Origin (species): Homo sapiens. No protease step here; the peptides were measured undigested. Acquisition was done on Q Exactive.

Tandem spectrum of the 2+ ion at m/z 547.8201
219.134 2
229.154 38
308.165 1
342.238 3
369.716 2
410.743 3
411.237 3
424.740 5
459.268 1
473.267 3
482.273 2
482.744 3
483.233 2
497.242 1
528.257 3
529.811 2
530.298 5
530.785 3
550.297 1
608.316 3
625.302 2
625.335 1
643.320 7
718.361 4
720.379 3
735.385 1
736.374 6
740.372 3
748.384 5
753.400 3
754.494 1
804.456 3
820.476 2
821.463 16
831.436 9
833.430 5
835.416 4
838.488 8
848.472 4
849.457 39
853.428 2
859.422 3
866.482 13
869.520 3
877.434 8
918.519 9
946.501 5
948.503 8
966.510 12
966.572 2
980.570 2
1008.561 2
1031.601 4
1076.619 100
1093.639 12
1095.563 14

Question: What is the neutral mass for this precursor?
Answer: Neutral mass: 1093.626 Da; formula: (m/z − 1.00728) × 2.

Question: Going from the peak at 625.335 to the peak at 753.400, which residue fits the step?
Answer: The spacing comes out at 128.065. That corresponds to glutamine (Q), residue mass 128.059.

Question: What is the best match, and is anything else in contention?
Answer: QPDRKQLPL
ID confidence: confident

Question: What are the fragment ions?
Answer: 229.154 = y2; 342.238 = y3; 424.740 = b7-18^2; 473.267 = b8-18^2; 482.273 = b8^2; 497.242 = b4; 608.316 = b5-17; 625.335 = b5; 735.385 = b6-18; 736.374 = b6-17; 753.400 = b6; 754.494 = y6; 838.488 = a7; 848.472 = b7-18; 849.457 = b7-17; 866.482 = b7; 869.520 = y7; 946.501 = b8-17; 966.572 = y8
Another precursor seems to contribute: EPRYPPHSL/2 at m/z 548.28, with 219.134 = y2; 550.297 = y5; 643.320 = b5; 740.372 = b6; 877.434 = b7; 966.510 = y8